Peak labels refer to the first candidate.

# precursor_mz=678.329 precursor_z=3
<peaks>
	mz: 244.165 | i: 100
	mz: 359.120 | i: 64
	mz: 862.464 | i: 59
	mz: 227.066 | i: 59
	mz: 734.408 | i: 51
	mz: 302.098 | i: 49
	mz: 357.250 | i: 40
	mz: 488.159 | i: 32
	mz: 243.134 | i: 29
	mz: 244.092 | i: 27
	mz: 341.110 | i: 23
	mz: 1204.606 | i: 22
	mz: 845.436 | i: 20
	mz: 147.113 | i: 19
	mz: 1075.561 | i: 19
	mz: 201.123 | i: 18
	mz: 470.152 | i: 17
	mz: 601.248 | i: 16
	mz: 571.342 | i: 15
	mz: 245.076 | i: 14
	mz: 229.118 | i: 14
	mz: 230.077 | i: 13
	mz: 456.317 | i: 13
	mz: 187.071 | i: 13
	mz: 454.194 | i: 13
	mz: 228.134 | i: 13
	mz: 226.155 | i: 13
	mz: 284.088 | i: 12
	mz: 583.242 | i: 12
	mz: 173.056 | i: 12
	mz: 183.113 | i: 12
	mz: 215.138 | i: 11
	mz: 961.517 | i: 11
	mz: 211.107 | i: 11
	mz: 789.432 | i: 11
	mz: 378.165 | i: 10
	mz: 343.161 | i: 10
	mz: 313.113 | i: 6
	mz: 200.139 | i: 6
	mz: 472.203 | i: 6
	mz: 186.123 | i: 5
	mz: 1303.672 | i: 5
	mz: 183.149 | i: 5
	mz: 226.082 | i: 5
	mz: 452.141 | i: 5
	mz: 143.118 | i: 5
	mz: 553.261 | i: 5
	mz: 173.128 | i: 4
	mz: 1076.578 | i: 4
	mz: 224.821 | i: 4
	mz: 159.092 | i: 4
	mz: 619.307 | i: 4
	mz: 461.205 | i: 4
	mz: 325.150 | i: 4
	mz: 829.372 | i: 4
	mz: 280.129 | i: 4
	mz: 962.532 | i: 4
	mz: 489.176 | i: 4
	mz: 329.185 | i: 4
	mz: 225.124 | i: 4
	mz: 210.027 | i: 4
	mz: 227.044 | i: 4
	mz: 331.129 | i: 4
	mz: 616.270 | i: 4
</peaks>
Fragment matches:
| m/z | ion |
|---|---|
| 147.113 | y1 |
| 173.056 | internal DG |
| 187.071 | internal GE |
| 200.139 | internal VQ-CO |
| 201.123 | internal EV-CO |
| 211.107 | internal EV-H2O |
| 215.138 | internal EI-CO |
| 225.124 | internal EI-H2O |
| 226.082 | internal EN-H2O |
| 226.155 | y2-H2O |
| 227.066 | b2-H2O |
| 228.134 | internal VQ |
| 229.118 | internal EV |
| 230.077 | internal DGG |
| 243.134 | internal EI |
| 244.092 | internal EN |
| 244.165 | y2 |
| 245.076 | b2 |
| 284.088 | b3-H2O |
| 302.098 | b3 |
| 325.150 | internal VEN-H2O |
| 341.110 | b4-H2O |
| 343.161 | internal VEN |
| 357.250 | y3 |
| 359.120 | b4 |
| 378.165 | internal YDV |
| 456.317 | y4 |
| 470.152 | b5-H2O |
| 472.203 | internal EVEN |
| 488.159 | b5 |
| 571.342 | y5 |
| 583.242 | b6-H2O |
| 601.248 | b6 |
| 734.408 | y6 |
| 829.372 | b8 |
| 845.436 | y7-NH3 |
| 862.464 | y7 |
| 961.517 | y8 |
| 1075.561 | y9 |
| 1204.606 | y10 |
| 1303.672 | y11 |
ID: (ac)-SDGGEIEVENVQYDVLPK (confident)
Modifications: acetylation on the N-terminus | Calculated mass: 2031.9637 Da | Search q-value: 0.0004 | From protein: Small ribosomal subunit protein uS7 domain-containing protein (BJF96_g4086, A0A2J8ECA0) | Organism: Verticillium dahliae | Precursor neutral mass: 2031.965 Da

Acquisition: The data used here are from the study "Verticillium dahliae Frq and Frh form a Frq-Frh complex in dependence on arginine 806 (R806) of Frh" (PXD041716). Species sampled: Verticillium dahliae JR2. Experimental condition: strain: JR2; material: mycelium; medium: simulated xylem medium; time: 2 days; extract: GFP pull-down eluate. Proteolysis: trypsin. Measured on Q Exactive HF. Processing: isotope clusters collapsed and converted to charge 1; other peaks left as measured.